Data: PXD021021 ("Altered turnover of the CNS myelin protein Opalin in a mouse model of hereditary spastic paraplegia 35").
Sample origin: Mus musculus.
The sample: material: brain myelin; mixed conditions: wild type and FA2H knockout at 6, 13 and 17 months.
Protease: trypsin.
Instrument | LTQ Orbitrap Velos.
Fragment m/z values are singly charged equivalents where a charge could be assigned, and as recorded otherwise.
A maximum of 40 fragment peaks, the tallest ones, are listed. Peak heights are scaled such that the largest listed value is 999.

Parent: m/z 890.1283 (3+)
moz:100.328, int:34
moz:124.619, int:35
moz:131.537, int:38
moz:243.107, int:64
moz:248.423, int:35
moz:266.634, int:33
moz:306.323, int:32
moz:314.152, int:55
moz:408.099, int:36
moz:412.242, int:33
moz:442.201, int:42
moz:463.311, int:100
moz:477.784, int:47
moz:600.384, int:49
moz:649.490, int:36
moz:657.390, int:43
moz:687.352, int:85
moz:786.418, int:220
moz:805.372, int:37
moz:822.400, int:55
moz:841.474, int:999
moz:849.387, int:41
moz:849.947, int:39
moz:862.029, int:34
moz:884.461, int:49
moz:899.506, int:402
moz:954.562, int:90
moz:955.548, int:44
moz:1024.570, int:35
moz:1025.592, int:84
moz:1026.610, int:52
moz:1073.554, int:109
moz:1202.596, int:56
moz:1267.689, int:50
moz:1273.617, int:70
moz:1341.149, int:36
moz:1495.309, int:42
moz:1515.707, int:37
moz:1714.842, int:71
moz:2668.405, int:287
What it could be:
* [TMT6plex]-DDGGIVIC[Propionamide]EAQNQALPSGHSK[TMT6plex] [99%]
Elemental formula: C107[13C]8H188N30[15N]2O38S; Precursor error: -2.3 ppm; Cleavages seen: 12 of 20; Protein match: Cell adhesion molecule 4 (Cadm4, Q8R464); Organism: Mus musculus; Order not shown by the fragments: D1-I5, N12-Q13, P16-S17, G18-H19, S20-K21
Peak labels: y6-H2O++ = 412.242, y2+ = 463.311, y7++ = 477.784, y4+ = 657.390, b5+ = 687.352, b6+ = 786.418, y6+ = 841.474, prec-NH3+++ = 884.461, b7+ = 899.506, y7+ = 954.562, y8+ = 1025.592, b8+ = 1073.554, b9+ = 1202.596, y10+ = 1267.689, b10+ = 1273.617, b14+ = 1714.842